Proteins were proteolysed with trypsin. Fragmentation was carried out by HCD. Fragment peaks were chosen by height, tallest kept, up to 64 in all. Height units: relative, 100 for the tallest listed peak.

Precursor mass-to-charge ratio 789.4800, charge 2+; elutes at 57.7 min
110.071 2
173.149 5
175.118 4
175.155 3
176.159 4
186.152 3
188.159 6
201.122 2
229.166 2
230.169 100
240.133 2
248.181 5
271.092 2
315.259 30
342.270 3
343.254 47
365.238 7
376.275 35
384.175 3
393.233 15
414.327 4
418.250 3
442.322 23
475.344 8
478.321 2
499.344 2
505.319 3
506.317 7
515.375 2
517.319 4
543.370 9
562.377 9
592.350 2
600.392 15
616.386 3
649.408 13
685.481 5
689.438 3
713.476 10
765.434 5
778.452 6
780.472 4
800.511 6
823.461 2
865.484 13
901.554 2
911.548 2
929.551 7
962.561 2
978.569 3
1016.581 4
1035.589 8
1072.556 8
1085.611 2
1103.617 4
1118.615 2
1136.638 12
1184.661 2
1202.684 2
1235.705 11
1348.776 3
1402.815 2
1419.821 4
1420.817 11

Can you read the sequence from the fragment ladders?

The precursor appears at m/z 789.4800 with charge 2+; its neutral mass is 1576.945 Da.

The y series goes from the C-terminus, and its starting value is water plus a proton (19.018):
y1 376.275: +357.257 = K(+229.16)
y2 475.344: +99.069 = V
y3 562.377: +87.033 = S
y4 649.408: +87.031 = S
y5 778.452: +129.044 = E
y6 865.484: +87.032 = S
y7 978.569: +113.085 = L/I
y8 1035.589: +57.020 = G
y9 1136.638: +101.049 = T
y10 1235.705: +99.067 = V
Taking the last y ion from MH+ leaves 342.25 = L/I with the terminal +229.16

b series | from N-terminus | start H+ (1.007):
b1 343.254: +342.247 = L/I with the terminal +229.16
b2 442.322: +99.068 = V
b3 543.370: +101.048 = T
b4 600.392: +57.022 = G
b5 713.476: +113.084 = L/I
b6 800.511: +87.035 = S
b7 929.551: +129.040 = E
b8 1016.581: +87.030 = S
b9 1103.617: +87.036 = S
b10 1202.684: +99.067 = V
Delta (MH+ - H2O - last b): 357.26 = K(+229.16)

[TMT6plex]-IVTGLSESSVK[TMT6plex] is the matched peptide, and its calculated mass is 1576.944 Da. These steps cannot tell L from I.

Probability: 0.99
Labelled peaks: 201.122: internal VT | 230.169: tag ion | 315.259: a1 | 343.254: b1 | 376.275: y1 | 414.327: a2 | 442.322: b2 | 475.344: y2 | 515.375: a3 | 543.370: b3 | 562.377: y3 | 600.392: b4 | 649.408: y4 | 685.481: a5 | 713.476: b5 | 778.452: y5 | 780.472: p-18^2+ | 800.511: b6 | 865.484: y6 | 901.554: a7 | 911.548: b7-18 | 929.551: b7 | 978.569: y7 | 1016.581: b8 | 1035.589: y8 | 1085.611: b9-18 | 1103.617: b9 | 1136.638: y9 | 1202.684: b10 | 1235.705: y10